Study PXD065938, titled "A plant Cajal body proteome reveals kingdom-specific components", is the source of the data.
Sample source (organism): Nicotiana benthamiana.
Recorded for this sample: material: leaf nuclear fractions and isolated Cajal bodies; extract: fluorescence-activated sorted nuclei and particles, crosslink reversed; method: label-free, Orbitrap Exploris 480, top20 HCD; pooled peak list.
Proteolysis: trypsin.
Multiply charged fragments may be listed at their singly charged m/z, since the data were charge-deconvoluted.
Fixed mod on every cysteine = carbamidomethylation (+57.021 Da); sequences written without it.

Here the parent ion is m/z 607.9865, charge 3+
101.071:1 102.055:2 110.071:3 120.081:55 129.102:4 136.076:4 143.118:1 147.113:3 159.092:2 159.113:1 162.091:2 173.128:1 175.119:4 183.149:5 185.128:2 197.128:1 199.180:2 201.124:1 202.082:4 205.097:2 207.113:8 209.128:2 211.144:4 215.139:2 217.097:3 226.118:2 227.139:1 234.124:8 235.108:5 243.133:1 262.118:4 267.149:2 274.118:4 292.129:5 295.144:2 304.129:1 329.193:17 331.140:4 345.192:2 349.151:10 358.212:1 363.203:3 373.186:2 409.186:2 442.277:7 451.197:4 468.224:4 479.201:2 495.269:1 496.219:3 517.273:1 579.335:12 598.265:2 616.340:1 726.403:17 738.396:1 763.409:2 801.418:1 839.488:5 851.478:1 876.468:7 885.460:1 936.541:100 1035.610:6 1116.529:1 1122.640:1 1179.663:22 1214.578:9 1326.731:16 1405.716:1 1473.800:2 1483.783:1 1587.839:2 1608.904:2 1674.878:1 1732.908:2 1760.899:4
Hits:
1. FSNFFGSVPIFHIPGR	near certain, 99%
Mods: none
Calculated mass: 1820.9362 Da
Precursor error: +0.8 ppm
Explained intensity: 80%
Bonds covered: 14 of 15
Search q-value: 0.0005
Source protein: Pre-mRNA-splicing factor ATP-dependent RNA helicase DEAH7-like (LOC107788760, A0AC58SPU1)
Position in protein: 747-762
Observed mass: 1820.938 Da
Ions assigned: 110.071 = imm H | 120.081 = imm F | 175.119 = y(1) | 183.149 = internal-PI-CO | 197.128 = internal-VP | 202.082 = internal-SN | 205.097 = internal-FG | 207.113 = a(2) | 211.144 = internal-PI | 217.097 = b(2)-H2O | 234.124 = internal-NF-CO | 235.108 = b(2) | 262.118 = internal-NF | 267.149 = internal-FF-CO | 274.118 = internal-FGS-H2O | 292.129 = internal-FGS | 295.144 = internal-FF | 329.193 = y(3) | 331.140 = b(3)-H2O | 349.151 = b(3) | 358.212 = internal-PIF | 409.186 = internal-NFF | 442.277 = y(4) | 468.224 = a(4) | 495.269 = internal-PIFH | 496.219 = b(4) | 579.335 = y(5) | 726.403 = y(6) | 839.488 = y(7) | 936.541 = y(8) | 1035.610 = y(9) | 1122.640 = y(10) | 1179.663 = y(11) | 1326.731 = y(12) | 1473.800 = y(13) | 1587.839 = y(14) | 1674.878 = y(15)